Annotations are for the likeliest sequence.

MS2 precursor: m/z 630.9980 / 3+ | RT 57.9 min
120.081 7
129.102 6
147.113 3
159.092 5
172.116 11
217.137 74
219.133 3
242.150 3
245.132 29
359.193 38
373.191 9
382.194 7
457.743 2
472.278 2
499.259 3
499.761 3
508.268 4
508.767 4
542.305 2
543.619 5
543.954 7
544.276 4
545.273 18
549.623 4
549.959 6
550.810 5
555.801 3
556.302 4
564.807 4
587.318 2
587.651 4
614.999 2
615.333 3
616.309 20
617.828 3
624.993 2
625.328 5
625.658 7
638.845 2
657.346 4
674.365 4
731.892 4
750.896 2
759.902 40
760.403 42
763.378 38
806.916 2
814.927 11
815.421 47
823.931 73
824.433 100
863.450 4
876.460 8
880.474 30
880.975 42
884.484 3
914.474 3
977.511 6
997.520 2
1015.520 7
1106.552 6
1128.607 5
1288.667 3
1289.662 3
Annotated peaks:
y1	147.113
y3	359.193
y4	545.273
y5	616.309
y6	763.378
y6^2	382.194
y7	876.460
y8	977.511
y9	1106.552
y10^2	617.828
y11^2	674.365
y13^2	759.902
y14^2	823.931
y14^3	549.623
y15^2	880.474
y15^3	587.318
b2	245.132
b3	373.191
b6	657.346
b8	914.474
b8^2	457.743
b9	1015.520
b9^2	508.268
b10	1128.607
b10^2	564.807
b14^2	815.421
y1-H2O	129.102
y13-H2O^2	750.896
y14-H2O^2	814.927
b9-H2O	997.520
b9-H2O^2	499.259
b10-H2O^2	555.801
b14-NH3^2	806.916
a2	217.137
p-H2O^3	624.993
p-NH3^3	625.328
internal LQ	242.150
internal LKET	472.278
imm. F	120.081
imm. W	159.092
b9-H2O^2 isotope	499.761
b9^2 isotope	508.767
y14^3 isotope	549.959
b10-H2O^2 isotope	556.302
y15^3 isotope	587.651
p-NH3^3 isotope	625.658
y13^2 isotope	760.403
y14^2 isotope	824.433
y15^2 isotope	880.975
Match: MLQGNLKETLFAWPDK
Assignment confidence: 99%
Chemical formula: C87H135N21O24S | Error: +0.6 ppm | Matched intensity: 93% | Bond coverage: 14 of 15 | Organism: Homo sapiens | Neutral mass: 1889.972 Da | Order not fixed by the main ion series: G4-N5

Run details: The sample under study is from Homo sapiens. Proteins were subjected to digestion with trypsin. Fragmentation | HCD.